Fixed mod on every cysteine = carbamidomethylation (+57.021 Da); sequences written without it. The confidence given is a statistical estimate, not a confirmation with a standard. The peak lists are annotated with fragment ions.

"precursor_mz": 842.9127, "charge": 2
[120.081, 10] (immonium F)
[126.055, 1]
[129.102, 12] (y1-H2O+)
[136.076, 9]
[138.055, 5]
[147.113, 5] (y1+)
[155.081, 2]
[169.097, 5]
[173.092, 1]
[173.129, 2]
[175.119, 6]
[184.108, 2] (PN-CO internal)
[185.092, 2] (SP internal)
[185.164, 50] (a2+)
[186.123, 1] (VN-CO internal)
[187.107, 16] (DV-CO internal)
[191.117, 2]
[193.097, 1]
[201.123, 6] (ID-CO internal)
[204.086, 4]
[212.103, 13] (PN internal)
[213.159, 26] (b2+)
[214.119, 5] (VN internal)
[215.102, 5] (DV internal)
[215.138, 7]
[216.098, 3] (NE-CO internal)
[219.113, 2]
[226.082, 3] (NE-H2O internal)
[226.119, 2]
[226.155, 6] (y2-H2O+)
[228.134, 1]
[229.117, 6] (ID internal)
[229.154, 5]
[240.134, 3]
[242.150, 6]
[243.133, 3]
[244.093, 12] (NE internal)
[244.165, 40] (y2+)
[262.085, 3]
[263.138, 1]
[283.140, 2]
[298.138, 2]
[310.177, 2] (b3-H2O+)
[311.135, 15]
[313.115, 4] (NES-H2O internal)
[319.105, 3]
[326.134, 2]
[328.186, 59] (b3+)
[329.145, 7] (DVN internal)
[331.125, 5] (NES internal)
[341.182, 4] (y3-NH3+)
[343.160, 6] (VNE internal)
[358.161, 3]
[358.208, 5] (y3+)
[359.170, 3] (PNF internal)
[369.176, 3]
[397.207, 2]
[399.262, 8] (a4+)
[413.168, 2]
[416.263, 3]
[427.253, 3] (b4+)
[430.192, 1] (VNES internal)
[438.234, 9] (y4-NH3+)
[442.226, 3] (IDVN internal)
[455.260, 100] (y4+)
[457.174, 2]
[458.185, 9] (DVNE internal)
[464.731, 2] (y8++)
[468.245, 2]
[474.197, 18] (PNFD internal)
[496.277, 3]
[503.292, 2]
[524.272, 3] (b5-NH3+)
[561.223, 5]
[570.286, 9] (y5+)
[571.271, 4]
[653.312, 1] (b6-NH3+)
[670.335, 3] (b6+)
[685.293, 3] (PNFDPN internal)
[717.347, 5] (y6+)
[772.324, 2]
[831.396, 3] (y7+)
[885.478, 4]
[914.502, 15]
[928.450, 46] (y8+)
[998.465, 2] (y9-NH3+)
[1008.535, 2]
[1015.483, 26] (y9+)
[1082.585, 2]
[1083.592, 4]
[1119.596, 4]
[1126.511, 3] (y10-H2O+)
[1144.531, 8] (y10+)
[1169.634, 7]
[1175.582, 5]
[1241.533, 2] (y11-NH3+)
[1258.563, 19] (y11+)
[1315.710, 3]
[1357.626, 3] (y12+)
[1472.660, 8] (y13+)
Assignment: VIDVNESPNFDPNPK, 0.99
PTMs: none; Cleavages seen: 13 of 14; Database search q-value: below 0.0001; Organism: Danio rerio; Residues whose order the peaks leave open: V1-I2

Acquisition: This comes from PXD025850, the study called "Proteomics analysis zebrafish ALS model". The sample is from Danio rerio. Enzyme: trypsin. MS used: Q Exactive.